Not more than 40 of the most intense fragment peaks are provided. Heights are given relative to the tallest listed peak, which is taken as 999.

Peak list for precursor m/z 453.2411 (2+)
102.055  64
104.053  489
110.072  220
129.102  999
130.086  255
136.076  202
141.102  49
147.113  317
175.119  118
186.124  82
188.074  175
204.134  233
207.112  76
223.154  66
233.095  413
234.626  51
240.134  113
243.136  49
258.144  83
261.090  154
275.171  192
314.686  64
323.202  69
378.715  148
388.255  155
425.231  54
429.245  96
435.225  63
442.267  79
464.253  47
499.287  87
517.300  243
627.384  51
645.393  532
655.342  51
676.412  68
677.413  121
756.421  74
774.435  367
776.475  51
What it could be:
  MEKELAGK	99%
Modifications: none
Chemical formula: C38H68N10O13S
Error: -1.3 ppm
Bond coverage: 7 of 7
Protein's organism: Mus musculus
Measured neutral mass: 904.468 Da
Order not fixed by the main ion series: none
Labelled peaks:
102.055  64 <E immonium>
104.053  489 <M immonium>
110.072  220 <?>
129.102  999 <y1-H2O+>
130.086  255 <y1-NH3+>
136.076  202 <?>
141.102  49 <?>
147.113  317 <y1+>
175.119  118 <?>
186.124  82 <y2-H2O+>
188.074  175 <?>
204.134  233 <y2+>
207.112  76 <?>
223.154  66 <?>
233.095  413 <a2+>
234.626  51 <?>
240.134  113 <?>
243.136  49 <?>
258.144  83 <y3-NH3+>
261.090  154 <b2+>
275.171  192 <y3+>
314.686  64 <y6-NH3++>
323.202  69 <y6++>
378.715  148 <y7-H2O++>
388.255  155 <y4+>
425.231  54 <?>
429.245  96 <?>
435.225  63 <?>
442.267  79 <internal-KELA>
464.253  47 <?>
499.287  87 <y5-H2O+>
517.300  243 <y5+>
627.384  51 <y6-H2O+>
645.393  532 <y6+>
655.342  51 <?>
676.412  68 <?>
677.413  121 <?>
756.421  74 <y7-H2O+>
774.435  367 <y7+>
776.475  51 <?>

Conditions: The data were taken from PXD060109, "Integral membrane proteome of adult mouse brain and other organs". In terms of species, the sample is from Mus musculus. Sample details: genotype: wild type; material: skeletal muscle; extract: integral membrane fraction (carbonate-extracted); time: adult. For digestion, trypsin was used.